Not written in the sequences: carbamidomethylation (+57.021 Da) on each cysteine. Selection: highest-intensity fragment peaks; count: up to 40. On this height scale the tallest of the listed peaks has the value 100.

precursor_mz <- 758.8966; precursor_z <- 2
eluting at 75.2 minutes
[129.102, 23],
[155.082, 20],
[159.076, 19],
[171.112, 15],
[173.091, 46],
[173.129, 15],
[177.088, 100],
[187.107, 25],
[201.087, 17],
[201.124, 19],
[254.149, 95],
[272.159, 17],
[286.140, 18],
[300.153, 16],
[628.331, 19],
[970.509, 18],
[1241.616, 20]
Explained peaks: 155.082 [b(2)-H2O], 159.076 [y(2)-H2O], 171.112 [internal-VA], 173.091 [b(2)], 173.129 [internal-TV-CO], 177.088 [y(2)], 187.107 [internal-VS], 201.087 [internal-AE], 201.124 [internal-TV], 254.149 [b(3)-H2O], 272.159 [b(3)], 286.140 [internal-VAD], 300.153 [internal-AEV], 970.509 [b(10)], 1241.616 [b(13)]
Putative peptide: ATVADGVLKDAAEVSA, 0.90
Chemical formula: C64H109N17O25; Neutral mass: 1515.779 Da

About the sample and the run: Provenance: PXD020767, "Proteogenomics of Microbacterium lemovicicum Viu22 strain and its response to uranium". The sample was prepared from Microbacterium sp. LEw-1055. Experimental condition: strain: Viu22. The digestion used trypsin. Acquisition was done on Q Exactive HF.